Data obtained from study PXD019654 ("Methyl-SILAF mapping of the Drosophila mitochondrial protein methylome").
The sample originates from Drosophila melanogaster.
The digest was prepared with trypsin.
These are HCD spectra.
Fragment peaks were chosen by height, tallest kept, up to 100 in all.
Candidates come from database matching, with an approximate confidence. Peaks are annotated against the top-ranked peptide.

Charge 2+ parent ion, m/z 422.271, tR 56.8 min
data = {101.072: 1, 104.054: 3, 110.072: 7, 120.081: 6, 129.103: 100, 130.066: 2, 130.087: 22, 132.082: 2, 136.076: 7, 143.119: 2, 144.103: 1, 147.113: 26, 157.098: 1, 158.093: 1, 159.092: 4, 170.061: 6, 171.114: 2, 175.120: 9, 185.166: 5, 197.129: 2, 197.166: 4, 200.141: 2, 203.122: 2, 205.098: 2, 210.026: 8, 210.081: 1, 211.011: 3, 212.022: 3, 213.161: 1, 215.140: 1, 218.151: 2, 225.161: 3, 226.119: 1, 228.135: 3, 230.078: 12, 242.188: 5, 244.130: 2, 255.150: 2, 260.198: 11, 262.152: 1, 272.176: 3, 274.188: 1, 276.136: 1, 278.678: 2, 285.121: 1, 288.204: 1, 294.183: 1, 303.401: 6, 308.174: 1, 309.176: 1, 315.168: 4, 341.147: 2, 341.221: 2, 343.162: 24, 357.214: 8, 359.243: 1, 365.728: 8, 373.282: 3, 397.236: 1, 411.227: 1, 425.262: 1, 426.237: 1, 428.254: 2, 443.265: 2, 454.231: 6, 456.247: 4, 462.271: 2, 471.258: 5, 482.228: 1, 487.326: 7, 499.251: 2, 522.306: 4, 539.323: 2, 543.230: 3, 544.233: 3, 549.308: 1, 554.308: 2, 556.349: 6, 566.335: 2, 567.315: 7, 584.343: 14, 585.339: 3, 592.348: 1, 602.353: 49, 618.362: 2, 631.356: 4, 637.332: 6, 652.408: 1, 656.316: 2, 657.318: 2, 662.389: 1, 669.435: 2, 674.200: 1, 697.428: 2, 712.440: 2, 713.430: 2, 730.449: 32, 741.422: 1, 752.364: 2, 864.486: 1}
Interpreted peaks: y1 (147.11), y2 (260.20), y3 (373.28), y4 (487.33), y5 (602.35), y6 (730.45), y6^2+ (365.73), b2 (242.19), b3 (357.21), b4 (471.26), b5 (584.34), b6 (697.43), y1-H2O (129.10), y1-NH3 (130.09), y6-H2O (712.44), b2-NH3 (225.16), b4-NH3 (454.23), b5-H2O (566.34), b5-NH3 (567.32), a4 (443.27), a5 (556.35), a6 (669.44), internal NLI (341.22), internal DNL (343.16), internal DNLI (456.25)
Best hit: LKDNLIK - 99%
Modified residues: none
Share of listed intensity explained: 64%
Cleavages seen: 6 of 6
Measured neutral mass: 842.527 Da